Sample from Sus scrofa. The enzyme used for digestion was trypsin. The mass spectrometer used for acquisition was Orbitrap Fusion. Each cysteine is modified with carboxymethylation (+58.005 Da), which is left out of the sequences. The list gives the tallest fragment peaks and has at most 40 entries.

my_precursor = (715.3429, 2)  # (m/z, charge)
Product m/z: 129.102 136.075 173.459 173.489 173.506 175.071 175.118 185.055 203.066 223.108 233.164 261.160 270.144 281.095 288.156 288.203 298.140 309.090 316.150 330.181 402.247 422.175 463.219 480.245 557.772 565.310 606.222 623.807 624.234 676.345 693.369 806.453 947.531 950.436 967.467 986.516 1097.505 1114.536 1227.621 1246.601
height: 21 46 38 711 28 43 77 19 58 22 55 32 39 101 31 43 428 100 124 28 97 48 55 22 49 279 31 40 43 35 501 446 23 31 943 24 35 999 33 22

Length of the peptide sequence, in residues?
Residue count: 11.

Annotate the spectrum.
| m/z | ion |
|---|---|
| 175.118 | y1 |
| 288.203 | y2 |
| 402.247 | y3 |
| 565.310 | y4 |
| 693.369 | y5 |
| 806.453 | y6 |
| 967.467 | y7 |
| 1114.536 | y8 |
| 557.772 | y8(2+) |
| 1227.621 | y9 |
| 203.066 | b2 |
| 316.150 | b3 |
| 463.219 | b4 |
| 624.234 | b5 |
| 676.345 | y5-NH3 |
| 950.436 | y7-NH3 |
| 1097.505 | y8-NH3 |
| 185.055 | b2-H2O |
| 298.140 | b3-H2O |
| 606.222 | b5-H2O |
| 175.071 | a2 |
| 288.156 | a3 |
| 233.164 | int. IF-CO |
| 261.160 | int. IF |
| 281.095 | int. FC-CO |
| 309.090 | int. FC |
| 422.175 | int. IFC |
| 136.075 | imm(Y) |

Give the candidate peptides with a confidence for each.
{"DSIFCIQYNIR": 0.99}

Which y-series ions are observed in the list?
y1, y2, y3, y4, y5, y6, y7, y8 and y9.

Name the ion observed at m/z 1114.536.
Ion: y8. m/z: 1114.536. Corresponds to the last 8 residues (FCIQYNIR), charge 1+.

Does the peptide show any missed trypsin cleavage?
Missed cleavages: none.